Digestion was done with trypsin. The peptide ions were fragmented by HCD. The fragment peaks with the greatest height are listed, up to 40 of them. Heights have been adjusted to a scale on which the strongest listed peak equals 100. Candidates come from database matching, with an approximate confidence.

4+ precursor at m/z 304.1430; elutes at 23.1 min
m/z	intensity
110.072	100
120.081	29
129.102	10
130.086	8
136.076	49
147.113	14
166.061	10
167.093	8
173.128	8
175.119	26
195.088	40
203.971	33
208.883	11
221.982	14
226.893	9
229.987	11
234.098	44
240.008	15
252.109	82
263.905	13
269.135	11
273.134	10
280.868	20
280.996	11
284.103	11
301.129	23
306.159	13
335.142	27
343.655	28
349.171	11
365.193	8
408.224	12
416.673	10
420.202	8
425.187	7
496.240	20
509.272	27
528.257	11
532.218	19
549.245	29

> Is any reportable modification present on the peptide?
None.

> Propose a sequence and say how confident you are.
HGGLYHENMR, very high, 99%

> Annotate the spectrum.
mz,ion
110.072,imm. H
136.076,imm. Y
167.093,a2
175.119,y1
195.088,b2
234.098,b3-18
252.109,b3
273.134,int(YH-28)
301.129,int(YH)
306.159,y2
335.142,y5-17^2
343.655,y5^2
365.193,b4
416.673,y6-17^2
420.202,y3
425.187,y6^2
528.257,b5
532.218,y4-17
549.245,y4